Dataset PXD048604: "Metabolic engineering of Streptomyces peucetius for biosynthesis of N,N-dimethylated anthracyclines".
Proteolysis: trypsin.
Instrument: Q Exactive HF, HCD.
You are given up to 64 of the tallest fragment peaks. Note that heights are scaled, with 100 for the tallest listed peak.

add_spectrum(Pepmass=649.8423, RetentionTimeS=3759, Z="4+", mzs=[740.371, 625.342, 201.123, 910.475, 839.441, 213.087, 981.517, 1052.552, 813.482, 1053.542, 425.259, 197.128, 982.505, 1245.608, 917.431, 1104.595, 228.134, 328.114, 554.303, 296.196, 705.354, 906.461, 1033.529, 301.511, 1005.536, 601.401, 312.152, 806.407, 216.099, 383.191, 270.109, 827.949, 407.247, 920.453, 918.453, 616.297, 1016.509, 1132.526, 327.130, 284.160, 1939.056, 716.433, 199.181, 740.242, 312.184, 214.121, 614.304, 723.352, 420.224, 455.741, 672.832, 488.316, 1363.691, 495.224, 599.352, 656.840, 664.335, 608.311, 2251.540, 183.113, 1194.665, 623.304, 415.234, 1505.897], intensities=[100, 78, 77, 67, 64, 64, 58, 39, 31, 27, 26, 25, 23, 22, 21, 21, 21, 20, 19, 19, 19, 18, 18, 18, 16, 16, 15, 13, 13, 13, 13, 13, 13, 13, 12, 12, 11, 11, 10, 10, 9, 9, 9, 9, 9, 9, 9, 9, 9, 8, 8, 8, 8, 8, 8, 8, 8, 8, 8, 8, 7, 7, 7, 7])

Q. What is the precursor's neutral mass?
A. Applying (m/z − 1.00728) × 4 yields 2595.340 Da.

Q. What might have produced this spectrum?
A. SLLNTPLHELDPDVAAAVDAELHR (secure, 99%)

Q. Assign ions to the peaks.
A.
312.184 y2
425.259 y3
554.303 y4
625.342 y5
740.371 y6
839.441 y7
420.224 y7++
910.475 y8
455.741 y8++
981.517 y9
1052.552 y10
1363.691 y13
201.123 b2
1005.536 b9
608.311 y5-NH3
723.352 y6-NH3
920.453 y17-H2O++
183.113 b2-H2O
296.196 b3-H2O
656.840 b12-H2O++
213.087 int DP
216.099 int NT
228.134 int LN
328.114 int DPD
383.191 int PDVA
495.224 int HELD
705.354 int PLHELD

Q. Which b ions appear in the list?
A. b2 and b9.